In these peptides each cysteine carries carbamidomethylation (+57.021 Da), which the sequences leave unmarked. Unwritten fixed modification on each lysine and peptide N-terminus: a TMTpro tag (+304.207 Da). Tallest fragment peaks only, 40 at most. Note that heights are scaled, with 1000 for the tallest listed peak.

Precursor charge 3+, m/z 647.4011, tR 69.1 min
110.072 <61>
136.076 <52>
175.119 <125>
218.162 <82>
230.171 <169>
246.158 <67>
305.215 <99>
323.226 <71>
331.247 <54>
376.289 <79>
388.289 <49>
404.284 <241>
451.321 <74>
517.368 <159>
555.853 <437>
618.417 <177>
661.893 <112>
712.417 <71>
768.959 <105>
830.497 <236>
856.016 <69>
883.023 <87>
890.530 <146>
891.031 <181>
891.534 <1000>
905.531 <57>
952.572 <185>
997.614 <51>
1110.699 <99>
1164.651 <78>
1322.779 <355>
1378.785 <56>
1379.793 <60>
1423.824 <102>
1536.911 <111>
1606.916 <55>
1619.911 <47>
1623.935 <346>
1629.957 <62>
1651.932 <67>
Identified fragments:
175.119	y(1) +R
997.614	y(5)
1110.699	y(6) +L
555.853	y(6)^2+
1322.779	y(8) +PD
661.893	y(8)^2+
1423.824	y(9) +T
712.417	y(9)^2+
1536.911	y(10) +L
768.959	y(10)^2+
404.284	b(1) +V
517.368	b(2) +L
618.417	b(3) +T
830.497	b(5) +PD
376.289	a(1)
136.076	Y immonium
305.215	tag ion
Possible sequences:
  VLTPDLYNKLR | 0.99
Calculated mass: 1939.1752 Da
Matched intensity: 46%
Cleavages seen: 6 of 10
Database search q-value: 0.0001
Protein: Creatine kinase M-type (Ckm, P07310)
Location: 33-43
Measured neutral mass: 1939.181 Da

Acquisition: Organism(s): Mus musculus. Digested with trypsin. Fragmentation by HCD; spectra measured on Orbitrap Fusion Lumos.